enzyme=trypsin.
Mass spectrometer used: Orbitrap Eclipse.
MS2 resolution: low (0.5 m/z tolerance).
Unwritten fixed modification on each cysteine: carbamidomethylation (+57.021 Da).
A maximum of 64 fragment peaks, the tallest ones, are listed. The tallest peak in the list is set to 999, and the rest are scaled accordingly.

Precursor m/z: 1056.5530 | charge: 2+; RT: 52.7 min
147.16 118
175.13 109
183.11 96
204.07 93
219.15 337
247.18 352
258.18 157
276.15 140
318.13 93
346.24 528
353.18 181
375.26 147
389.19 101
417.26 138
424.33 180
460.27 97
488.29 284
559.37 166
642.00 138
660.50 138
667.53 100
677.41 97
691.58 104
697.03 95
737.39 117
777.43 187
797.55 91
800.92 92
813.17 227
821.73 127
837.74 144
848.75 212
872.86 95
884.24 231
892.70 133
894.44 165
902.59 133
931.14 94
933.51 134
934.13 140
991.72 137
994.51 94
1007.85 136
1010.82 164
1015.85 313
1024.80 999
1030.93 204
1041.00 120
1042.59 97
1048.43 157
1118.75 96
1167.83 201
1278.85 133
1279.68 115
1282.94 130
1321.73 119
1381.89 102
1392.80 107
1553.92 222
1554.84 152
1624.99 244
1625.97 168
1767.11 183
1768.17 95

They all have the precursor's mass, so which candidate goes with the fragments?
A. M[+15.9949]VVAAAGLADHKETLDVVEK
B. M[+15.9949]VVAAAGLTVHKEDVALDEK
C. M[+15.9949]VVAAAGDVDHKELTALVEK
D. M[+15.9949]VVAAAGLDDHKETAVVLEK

C (M[+15.9949]VVAAAGDVDHKELTALVEK). Per candidate, the matched b and y ions number 17 for A, 17 for B, 24 for C and 17 for D.

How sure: 99%
What each peak is: 147.16 y1, 276.15 y2, 375.26 y3, 660.50 y6, 902.59 y8, 1030.93 y9, 1167.83 y10, 1282.94 y11, 642.00 y11++, 1381.89 y12, 691.58 y12++, 848.75 y16++, 1767.11 y17, 884.24 y17++, 933.51 y18++, 247.18 b2, 346.24 b3, 417.26 b4, 258.18 y2-H2O, 1321.73 b13-H2O, 219.15 a2, 318.13 a3, 389.19 a4, 460.27 a5, 488.29 b5 or y4, 559.37 b6 or y5, 777.43 y14++ or b15++, 813.17 y15++ or b16++, 1553.92 y14 or b15, 1624.99 y15 or b16, 1768.17 y17 iso1